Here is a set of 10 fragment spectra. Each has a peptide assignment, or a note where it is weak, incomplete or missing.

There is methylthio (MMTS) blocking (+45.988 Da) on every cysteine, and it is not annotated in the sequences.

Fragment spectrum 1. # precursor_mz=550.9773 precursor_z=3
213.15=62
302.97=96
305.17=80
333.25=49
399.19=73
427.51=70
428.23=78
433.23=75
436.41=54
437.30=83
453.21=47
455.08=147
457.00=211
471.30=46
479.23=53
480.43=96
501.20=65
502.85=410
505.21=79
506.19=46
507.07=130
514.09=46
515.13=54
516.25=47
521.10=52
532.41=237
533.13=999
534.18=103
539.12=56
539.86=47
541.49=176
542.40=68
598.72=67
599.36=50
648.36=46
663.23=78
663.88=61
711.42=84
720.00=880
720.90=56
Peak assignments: no ion series assigned
Potential peptides: none found
Neutral mass: 1649.910 Da

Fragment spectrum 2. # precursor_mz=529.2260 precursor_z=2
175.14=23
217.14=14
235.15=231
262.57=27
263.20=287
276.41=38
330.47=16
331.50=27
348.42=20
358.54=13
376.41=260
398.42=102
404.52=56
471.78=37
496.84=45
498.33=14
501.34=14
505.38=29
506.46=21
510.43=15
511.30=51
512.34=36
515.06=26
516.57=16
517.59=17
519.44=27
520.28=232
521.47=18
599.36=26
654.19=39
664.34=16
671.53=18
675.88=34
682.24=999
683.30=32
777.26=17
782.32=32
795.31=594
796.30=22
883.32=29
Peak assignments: 175.14 (y1), 276.41 (y2), 682.24 (y5), 795.31 (y6), 398.42 (y6++), 471.78 (y7++), 263.20 (b2), 376.41 (b3), 654.19 (b5), 782.32 (b6), 883.32 (b7), 235.15 (a2), 520.28 (parent-H2O++), 683.30 (y5 13C), 796.30 (y6 13C)
Potential peptides:
#1 DFICEQTR (highly likely)
Mass error: +0.6 ppm
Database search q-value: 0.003
Protein match: C-type lectin domain-containing protein (BEMITA_LOCUS2180, A0A9P0CCU5)
Neutral mass: 1056.437 Da

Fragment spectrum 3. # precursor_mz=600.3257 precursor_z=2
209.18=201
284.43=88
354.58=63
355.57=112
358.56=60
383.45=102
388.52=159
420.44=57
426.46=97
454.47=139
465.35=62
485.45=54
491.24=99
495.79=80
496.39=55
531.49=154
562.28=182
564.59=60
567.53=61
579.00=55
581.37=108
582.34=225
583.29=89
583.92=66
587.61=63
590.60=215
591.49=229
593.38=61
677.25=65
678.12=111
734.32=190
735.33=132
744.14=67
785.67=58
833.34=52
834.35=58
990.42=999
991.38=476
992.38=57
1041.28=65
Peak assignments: no ion series assigned
Potential peptides: unknown
Neutral mass: 1198.637 Da

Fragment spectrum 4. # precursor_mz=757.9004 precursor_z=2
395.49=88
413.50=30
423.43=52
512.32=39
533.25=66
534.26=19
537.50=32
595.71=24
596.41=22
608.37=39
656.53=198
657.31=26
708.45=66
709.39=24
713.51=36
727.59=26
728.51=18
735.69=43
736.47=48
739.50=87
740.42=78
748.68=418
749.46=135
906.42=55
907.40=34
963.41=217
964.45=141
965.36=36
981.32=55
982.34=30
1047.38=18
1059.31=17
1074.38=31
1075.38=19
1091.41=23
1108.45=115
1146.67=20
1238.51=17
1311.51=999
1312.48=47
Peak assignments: no ion series assigned
Potential peptides: unknown
Neutral mass: 1513.786 Da

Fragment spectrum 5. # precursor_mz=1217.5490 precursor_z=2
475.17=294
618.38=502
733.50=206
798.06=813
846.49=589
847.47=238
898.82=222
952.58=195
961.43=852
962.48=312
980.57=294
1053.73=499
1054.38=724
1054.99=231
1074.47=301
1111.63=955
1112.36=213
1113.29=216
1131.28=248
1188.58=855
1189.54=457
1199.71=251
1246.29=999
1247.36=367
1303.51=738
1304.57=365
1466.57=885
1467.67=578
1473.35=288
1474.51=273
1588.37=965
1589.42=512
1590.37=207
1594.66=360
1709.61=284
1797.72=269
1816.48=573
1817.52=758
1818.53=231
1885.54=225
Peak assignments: no ion series assigned
Potential peptides: not identified
Neutral mass: 2433.083 Da

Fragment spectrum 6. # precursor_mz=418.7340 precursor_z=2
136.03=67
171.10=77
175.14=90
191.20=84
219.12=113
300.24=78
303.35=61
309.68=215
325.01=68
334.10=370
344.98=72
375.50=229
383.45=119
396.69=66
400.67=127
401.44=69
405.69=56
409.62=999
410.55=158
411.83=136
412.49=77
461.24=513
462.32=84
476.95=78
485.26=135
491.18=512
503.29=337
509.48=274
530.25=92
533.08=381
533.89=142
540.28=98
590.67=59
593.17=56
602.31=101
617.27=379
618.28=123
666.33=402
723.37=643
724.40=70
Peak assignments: 175.14 (y1), 503.29 (y4), 666.33 (y5), 723.37 (y6), 171.10 (b2), 334.10 (b3), 485.26 (y4-H2O), 409.62 (parent-H2O++), 136.03 (imm Y), 724.40 (y6 13C)
Potential peptides:
#1 IGYQTVR (highly likely)
Mass error: -2.1 ppm
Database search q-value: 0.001
Neutral mass: 835.453 Da

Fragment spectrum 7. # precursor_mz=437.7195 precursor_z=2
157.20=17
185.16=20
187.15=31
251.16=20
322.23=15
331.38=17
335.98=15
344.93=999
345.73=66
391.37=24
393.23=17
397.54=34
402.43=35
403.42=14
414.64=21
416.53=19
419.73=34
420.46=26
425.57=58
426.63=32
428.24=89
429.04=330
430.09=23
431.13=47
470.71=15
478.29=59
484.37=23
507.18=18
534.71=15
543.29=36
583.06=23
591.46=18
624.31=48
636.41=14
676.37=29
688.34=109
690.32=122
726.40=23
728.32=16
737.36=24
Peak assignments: 391.37 (y3), 478.29 (y4), 688.34 (y6), 344.93 (y6++), 402.43 (y7++), 187.15 (b2), 484.37 (b5), 543.29 (a6), 429.04 (parent-H2O++)
Potential peptides:
#1 ADPLSSER (more likely than not)
Neutral mass: 873.424 Da

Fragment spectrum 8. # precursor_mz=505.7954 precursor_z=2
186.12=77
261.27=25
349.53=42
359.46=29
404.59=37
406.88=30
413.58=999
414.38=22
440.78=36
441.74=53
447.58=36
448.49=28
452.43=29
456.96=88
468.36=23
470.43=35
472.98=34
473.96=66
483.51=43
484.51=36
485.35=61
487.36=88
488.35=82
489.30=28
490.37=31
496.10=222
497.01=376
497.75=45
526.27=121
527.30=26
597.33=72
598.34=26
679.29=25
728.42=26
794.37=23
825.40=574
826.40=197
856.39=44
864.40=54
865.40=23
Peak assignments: no ion series assigned
Potential peptides: unassigned
Neutral mass: 1009.576 Da

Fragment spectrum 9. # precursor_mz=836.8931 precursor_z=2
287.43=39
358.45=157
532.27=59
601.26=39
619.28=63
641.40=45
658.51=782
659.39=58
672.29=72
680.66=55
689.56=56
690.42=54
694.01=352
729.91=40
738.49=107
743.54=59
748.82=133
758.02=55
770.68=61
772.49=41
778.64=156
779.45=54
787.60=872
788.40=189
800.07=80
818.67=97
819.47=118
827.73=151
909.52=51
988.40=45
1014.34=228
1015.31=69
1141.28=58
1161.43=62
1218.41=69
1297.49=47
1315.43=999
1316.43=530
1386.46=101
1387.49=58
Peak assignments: no ion series assigned
Potential peptides: none found
Neutral mass: 1671.772 Da

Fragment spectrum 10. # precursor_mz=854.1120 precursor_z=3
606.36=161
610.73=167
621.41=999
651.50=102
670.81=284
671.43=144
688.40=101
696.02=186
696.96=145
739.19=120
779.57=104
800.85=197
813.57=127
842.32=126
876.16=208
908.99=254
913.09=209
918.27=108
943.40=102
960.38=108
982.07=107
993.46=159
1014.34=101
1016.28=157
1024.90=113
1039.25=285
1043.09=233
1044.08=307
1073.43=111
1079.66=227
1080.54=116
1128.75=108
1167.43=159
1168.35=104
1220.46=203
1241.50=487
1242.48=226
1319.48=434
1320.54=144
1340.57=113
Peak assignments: no ion series assigned
Potential peptides: none found
Neutral mass: 2559.314 Da

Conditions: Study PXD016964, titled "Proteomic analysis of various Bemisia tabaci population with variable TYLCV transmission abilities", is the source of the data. The sample analysed here came from Bemisia tabaci. Whole-body proteomes of nine laboratory-reared whitefly populations from two cryptic species (MEAM1 and MED) differing in their ability to transmit Tomato yellow leaf curl virus were compared. The aim was to find insect and bacterial symbiont proteins associated with efficient virus transmission, with three biological and three technical replicates per population. Experimental condition: material: whole adult insects; medium: cotton seedlings. Proteins were digested with trypsin. The mass spectrometer used for acquisition was LTQ Orbitrap Velos. The fragment scans are low resolution (about ±0.5 m/z).